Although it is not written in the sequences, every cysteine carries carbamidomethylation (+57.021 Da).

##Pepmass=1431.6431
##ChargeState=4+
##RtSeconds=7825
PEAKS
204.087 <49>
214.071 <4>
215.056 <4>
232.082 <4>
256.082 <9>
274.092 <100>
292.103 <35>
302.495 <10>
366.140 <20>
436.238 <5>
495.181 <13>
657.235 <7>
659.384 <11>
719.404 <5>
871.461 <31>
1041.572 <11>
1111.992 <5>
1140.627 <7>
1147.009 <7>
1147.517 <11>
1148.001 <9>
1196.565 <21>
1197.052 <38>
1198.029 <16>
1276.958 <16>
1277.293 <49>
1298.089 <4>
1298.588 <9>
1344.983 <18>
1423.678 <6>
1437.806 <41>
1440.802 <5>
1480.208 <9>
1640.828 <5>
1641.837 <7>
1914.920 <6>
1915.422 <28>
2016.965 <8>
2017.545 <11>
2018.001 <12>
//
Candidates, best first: unidentified

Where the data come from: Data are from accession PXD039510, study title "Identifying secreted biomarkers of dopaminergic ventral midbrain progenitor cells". Sample from Homo sapiens. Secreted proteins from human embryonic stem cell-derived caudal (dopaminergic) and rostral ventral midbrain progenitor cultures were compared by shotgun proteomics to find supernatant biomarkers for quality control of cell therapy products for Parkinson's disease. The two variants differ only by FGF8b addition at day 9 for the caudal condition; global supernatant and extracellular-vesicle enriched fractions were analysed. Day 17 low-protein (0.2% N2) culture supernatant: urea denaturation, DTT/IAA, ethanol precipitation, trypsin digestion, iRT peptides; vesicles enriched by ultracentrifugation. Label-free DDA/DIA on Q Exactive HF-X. Sample details: method: label-free LC-MS/MS, Q Exactive HF-X. The enzyme used for digestion was trypsin. Ions fragmented via HCD.